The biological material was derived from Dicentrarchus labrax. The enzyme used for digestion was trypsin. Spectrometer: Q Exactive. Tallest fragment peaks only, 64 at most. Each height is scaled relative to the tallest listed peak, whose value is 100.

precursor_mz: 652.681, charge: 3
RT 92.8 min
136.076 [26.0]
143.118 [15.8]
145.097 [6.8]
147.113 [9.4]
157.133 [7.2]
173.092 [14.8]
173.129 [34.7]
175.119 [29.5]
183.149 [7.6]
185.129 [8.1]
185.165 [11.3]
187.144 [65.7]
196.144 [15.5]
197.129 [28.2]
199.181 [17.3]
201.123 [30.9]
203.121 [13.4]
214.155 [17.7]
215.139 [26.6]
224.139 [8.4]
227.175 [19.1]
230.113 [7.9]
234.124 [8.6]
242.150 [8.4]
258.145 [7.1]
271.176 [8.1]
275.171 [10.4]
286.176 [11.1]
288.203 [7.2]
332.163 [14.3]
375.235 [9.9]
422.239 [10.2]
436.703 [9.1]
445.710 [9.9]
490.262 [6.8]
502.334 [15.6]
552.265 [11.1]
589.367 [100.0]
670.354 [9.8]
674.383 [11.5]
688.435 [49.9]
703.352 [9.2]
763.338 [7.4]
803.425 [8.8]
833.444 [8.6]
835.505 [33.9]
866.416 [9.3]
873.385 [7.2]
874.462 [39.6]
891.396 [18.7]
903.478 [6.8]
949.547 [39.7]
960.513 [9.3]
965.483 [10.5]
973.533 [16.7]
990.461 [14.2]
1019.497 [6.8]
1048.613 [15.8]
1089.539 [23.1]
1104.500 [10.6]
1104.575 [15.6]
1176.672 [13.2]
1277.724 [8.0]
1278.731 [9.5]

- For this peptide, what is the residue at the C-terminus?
  Arginine (R).

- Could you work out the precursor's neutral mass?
  1955.021 Da, where the mass equals 3 times (m/z − 1.00728).

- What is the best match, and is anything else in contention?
  - QLNEGHTQVNFVSTLLR - 99%

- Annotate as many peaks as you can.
  589.367 → y5
187.144 → internal-TL-28
688.435 → y6
949.547 → y8
835.505 → y7
175.119 → y1
197.129 → internal-TL-18
215.139 → internal-TL
227.175 → internal-LL
891.396 → b8-17
214.155 → a2
199.181 → internal-LL-28
1048.613 → y9
502.334 → y4
990.461 → b9-17
1176.672 → y10
552.265 → b10-18(2+)
1104.500 → b10-17
445.710 → b8-18(2+)
1278.731 → y11+i
224.139 → b2-18
242.150 → b2
271.176 → y2-17
1277.724 → y11
230.113 → internal-TQ
763.338 → b7-17
288.203 → y2

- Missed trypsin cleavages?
  No missed sites.

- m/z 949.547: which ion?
  m/z 949.547 is identified as y8, representing the last 8 residues (NFVSTLLR), charge 1+.

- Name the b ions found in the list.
  b2.

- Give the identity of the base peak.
  m/z 589.367 = y5; the last 5 residues (STLLR), charge 1+.